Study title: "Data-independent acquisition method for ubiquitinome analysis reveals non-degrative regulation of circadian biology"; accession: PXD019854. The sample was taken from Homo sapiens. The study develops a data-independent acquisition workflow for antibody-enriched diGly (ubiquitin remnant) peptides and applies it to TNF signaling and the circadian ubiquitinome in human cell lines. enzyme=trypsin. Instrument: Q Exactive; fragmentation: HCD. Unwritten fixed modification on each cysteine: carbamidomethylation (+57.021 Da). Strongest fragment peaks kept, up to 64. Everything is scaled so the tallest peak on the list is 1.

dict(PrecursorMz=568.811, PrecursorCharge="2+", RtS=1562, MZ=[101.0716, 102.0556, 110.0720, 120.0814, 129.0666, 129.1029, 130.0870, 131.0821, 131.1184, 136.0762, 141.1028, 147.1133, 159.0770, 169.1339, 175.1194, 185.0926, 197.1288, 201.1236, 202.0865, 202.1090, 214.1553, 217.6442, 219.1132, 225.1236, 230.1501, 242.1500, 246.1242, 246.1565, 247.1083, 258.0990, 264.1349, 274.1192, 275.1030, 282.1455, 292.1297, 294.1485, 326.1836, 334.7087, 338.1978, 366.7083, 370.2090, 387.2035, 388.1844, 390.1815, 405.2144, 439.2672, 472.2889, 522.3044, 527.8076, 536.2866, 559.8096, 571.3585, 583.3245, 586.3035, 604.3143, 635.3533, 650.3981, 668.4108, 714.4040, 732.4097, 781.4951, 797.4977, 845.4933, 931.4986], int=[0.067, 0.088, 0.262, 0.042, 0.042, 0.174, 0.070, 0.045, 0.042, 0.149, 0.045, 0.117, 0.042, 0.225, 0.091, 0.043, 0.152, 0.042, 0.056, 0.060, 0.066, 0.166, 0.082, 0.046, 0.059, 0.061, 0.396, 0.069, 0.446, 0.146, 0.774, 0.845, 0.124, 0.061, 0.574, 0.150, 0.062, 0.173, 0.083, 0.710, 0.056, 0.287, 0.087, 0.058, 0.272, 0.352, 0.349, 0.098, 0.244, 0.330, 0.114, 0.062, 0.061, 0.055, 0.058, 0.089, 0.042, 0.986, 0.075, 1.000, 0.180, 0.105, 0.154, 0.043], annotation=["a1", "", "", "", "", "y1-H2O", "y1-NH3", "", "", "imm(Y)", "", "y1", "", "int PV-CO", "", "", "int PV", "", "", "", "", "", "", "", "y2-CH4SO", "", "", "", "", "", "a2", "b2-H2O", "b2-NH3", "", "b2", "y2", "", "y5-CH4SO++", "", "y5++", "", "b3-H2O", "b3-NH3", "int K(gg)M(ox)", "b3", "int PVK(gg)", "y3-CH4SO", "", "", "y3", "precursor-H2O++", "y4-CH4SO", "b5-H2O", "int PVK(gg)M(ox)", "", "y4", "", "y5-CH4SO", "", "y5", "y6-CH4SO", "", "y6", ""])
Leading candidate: QYIPVK(gg)M(ox)K (99%)
Mods: a diglycine remnant of ubiquitin on K6 and oxidation on M7 | Theoretical neutral mass: 1135.6060 Da | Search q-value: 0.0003 | Measured neutral mass: 1135.607 Da